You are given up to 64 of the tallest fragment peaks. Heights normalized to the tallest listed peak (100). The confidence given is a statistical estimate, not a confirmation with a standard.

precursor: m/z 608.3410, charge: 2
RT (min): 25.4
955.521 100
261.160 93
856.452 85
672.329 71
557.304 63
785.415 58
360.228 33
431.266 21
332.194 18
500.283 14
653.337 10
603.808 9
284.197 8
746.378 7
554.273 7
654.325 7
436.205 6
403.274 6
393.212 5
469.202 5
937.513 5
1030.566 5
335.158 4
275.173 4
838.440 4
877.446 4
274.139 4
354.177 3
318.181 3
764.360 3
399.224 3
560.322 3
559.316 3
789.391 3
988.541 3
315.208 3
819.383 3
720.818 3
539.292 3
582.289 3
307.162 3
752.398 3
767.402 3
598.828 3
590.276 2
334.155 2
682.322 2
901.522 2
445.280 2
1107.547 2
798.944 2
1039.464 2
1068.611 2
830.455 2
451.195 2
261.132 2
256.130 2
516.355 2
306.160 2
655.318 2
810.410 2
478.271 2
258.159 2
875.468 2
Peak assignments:
mz,ion
261.16,b2
275.17,y3
284.20,int(IVA)
332.19,y4
354.18,int(PAGAG)
360.23,b3
393.21,y9(2+)
399.22,int(VAID)
403.27,a4
431.27,b4
500.28,y6
557.30,y7
654.33,y8-18
672.33,y8
767.40,y9-18
785.42,y9
838.44,y10-18
856.45,y10
937.51,y11-18
955.52,y11
1068.61,y12
Putative peptide: FIVAIDGPAGAGK (0.99)
Mods: none; Chemical formula: C56H90N14O16; Theoretical neutral mass: 1214.6659 Da; Error: +1.3 ppm; Backbone bonds with an ion: 9 of 12; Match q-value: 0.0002; From protein: Cytidylate kinase (cmk, Q1D557); Residues: 6-18; Observed mass: 1214.667 Da; Order taken from the database: P8-A9, A11-K13

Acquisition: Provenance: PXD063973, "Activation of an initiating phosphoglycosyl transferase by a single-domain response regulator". Source organism: Myxococcus xanthus DK 1622. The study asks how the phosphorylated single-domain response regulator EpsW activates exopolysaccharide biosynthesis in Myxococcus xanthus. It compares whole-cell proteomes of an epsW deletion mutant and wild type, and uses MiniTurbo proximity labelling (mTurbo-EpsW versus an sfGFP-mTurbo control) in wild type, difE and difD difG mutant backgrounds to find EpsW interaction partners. Proteins were proteolysed with trypsin. The mass spectrometer used was Orbitrap Exploris 480, with HCD as the fragmentation method.